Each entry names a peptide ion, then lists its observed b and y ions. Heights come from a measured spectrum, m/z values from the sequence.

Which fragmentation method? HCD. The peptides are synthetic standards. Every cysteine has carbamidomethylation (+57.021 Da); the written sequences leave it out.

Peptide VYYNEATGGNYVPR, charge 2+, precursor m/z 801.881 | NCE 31
mz 175.119 intens 110 [y1]
mz 263.139 intens 750 [b2]
mz 272.172 intens 1000 [y2]
mz 371.240 intens 190 [y3]
mz 426.202 intens 90 [b3]
mz 432.222 intens 10 [y8++]
mz 534.303 intens 80 [y4]
mz 540.245 intens 50 [b4]
mz 589.283 intens 10 [y11++]
mz 648.346 intens 70 [y5]
mz 669.288 intens 80 [b5]
mz 670.815 intens 20 [y12++]
mz 705.368 intens 180 [y6]
mz 740.325 intens 20 [b6]
mz 762.389 intens 770 [y7]
mz 863.437 intens 850 [y8]
mz 934.474 intens 820 [y9]
mz 1063.517 intens 320 [y10]
mz 1069.458 intens 10 [b10]
mz 1177.560 intens 460 [y11]
mz 1232.522 intens 20 [b11]
mz 1340.623 intens 360 [y12]
mz 1503.686 intens 20 [y13]

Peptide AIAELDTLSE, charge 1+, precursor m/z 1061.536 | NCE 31
mz 148.060 intens 20 [y1]
mz 185.128 intens 390 [b2]
mz 235.092 intens 120 [y2]
mz 256.166 intens 440 [b3]
mz 348.177 intens 40 [y3]
mz 385.208 intens 1000 [b4]
mz 449.224 intens 30 [y4]
mz 498.292 intens 220 [b5]
mz 613.319 intens 160 [b6]
mz 677.335 intens 30 [y6]
mz 714.367 intens 420 [b7]
mz 827.451 intens 50 [b8]

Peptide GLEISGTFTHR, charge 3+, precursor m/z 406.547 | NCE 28
mz 171.113 intens 410 [b2]
mz 175.119 intens 140 [y1]
mz 280.651 intens 60 [y4++]
mz 300.155 intens 120 [b3]
mz 312.178 intens 100 [y2]
mz 331.174 intens 100 [y5++]
mz 359.685 intens 190 [y6++]
mz 413.226 intens 310 [y3]
mz 459.743 intens 170 [y8++]
mz 524.265 intens 100 [y9++]
mz 560.294 intens 360 [y4]
mz 661.342 intens 120 [y5]
mz 718.363 intens 330 [y6]
mz 805.409 intens 1000 [b8]

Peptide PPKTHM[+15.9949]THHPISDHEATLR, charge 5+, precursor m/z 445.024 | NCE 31
mz 175.119 intens 306 [y1]
mz 195.129 intens 16 [y3++]
mz 281.161 intens 65 [b5++]
mz 288.203 intens 129 [y2]
mz 323.208 intens 16 [b3]
mz 361.843 intens 32 [b9+++]
mz 363.698 intens 323 [y6++]
mz 380.200 intens 500 [y10+++]
mz 389.251 intens 419 [y3]
mz 421.212 intens 81 [y7++]
mz 425.886 intens 129 [y11+++]
mz 460.288 intens 1000 [y4]
mz 464.728 intens 581 [y8++]
mz 471.573 intens 65 [y12+++]
mz 473.732 intens 194 [b8++]
mz 499.242 intens 145 [b13+++]
mz 505.255 intens 48 [y13+++]
mz 521.270 intens 403 [y9++]
mz 542.261 intens 145 [b9++]
mz 544.928 intens 32 [b14+++]
mz 554.267 intens 48 [y14+++]
mz 569.796 intens 742 [y10++]
mz 589.330 intens 548 [y5]
mz 599.953 intens 48 [y15+++]
mz 633.636 intens 97 [y16+++]
mz 638.326 intens 81 [y11++]
mz 676.334 intens 32 [y17+++]
mz 690.846 intens 32 [b12++]
mz 708.350 intens 16 [b6]
mz 726.389 intens 113 [y6]
mz 748.359 intens 97 [b13++]
mz 830.897 intens 16 [y14++]
mz 841.416 intens 32 [y7]
mz 928.448 intens 194 [y8]
mz 946.456 intens 32 [b8]
mz 1041.532 intens 32 [y9]
mz 1138.585 intens 48 [y10]

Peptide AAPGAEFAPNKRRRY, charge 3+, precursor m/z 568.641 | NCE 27
mz 143.081 intens 250 [b2]
mz 604.344 intens 250 [y9++]
mz 668.865 intens 250 [y10++]
mz 704.384 intens 250 [y11++]
mz 732.895 intens 625 [y12++]
mz 781.421 intens 1000 [y13++]

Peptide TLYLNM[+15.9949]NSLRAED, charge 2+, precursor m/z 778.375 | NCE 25
mz 134.045 intens 20 [y1]
mz 215.139 intens 620 [b2]
mz 263.087 intens 50 [y2]
mz 334.124 intens 90 [y3]
mz 378.202 intens 700 [b3]
mz 490.226 intens 300 [y4]
mz 491.286 intens 120 [b4]
mz 533.235 intens 140 [y9++]
mz 589.777 intens 160 [y10++]
mz 603.310 intens 170 [y5]
mz 611.816 intens 100 [b10++]
mz 647.335 intens 130 [b11++]
mz 671.309 intens 1000 [y11++]
mz 690.342 intens 170 [y6]
mz 711.856 intens 340 [b12++]
mz 727.851 intens 70 [y12++]
mz 752.365 intens 60 [b6]
mz 804.385 intens 260 [y7]
mz 866.408 intens 30 [b7]
mz 951.420 intens 240 [y8]
mz 953.440 intens 20 [b8]
mz 1065.463 intens 730 [y9]
mz 1178.547 intens 480 [y10]
mz 1222.625 intens 90 [b10]
mz 1293.662 intens 50 [b11]
mz 1341.610 intens 310 [y11]

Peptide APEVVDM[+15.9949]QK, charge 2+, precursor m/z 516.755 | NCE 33
mz 147.113 intens 690 [y1]
mz 169.097 intens 400 [b2]
mz 275.171 intens 350 [y2]
mz 298.140 intens 400 [b3]
mz 318.655 intens 30 [y5++]
mz 397.208 intens 110 [b4]
mz 422.207 intens 270 [y3]
mz 481.237 intens 1000 [y8++]
mz 537.234 intens 460 [y4]
mz 636.302 intens 740 [y5]
mz 735.371 intens 790 [y6]
mz 864.413 intens 590 [y7]
mz 961.466 intens 60 [y8]

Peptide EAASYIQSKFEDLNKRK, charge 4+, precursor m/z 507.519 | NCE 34
mz 147.113 intens 182 [y1]
mz 201.087 intens 141 [b2]
mz 272.124 intens 20 [b3]
mz 273.180 intens 51 [y4++]
mz 303.214 intens 81 [y2]
mz 329.722 intens 404 [y5++]
mz 387.235 intens 121 [y6++]
mz 422.238 intens 61 [y10+++]
mz 431.309 intens 81 [y3]
mz 451.756 intens 51 [y7++]
mz 464.925 intens 81 [y11+++]
mz 502.619 intens 606 [y12+++]
mz 525.291 intens 252 [y8++]
mz 545.352 intens 192 [y4]
mz 556.974 intens 535 [y13+++]
mz 585.984 intens 556 [y14+++]
mz 589.338 intens 252 [y9++]
mz 609.664 intens 141 [y15+++]
mz 632.854 intens 1000 [y10++]
mz 658.436 intens 131 [y5]
mz 696.883 intens 950 [y11++]
mz 753.425 intens 768 [y12++]
mz 773.463 intens 131 [y6]
mz 834.957 intens 131 [y13++]
mz 878.473 intens 91 [y14++]
mz 902.505 intens 101 [y7]
mz 1049.574 intens 162 [y8]
mz 1177.669 intens 20 [y9]
mz 1264.701 intens 61 [y10]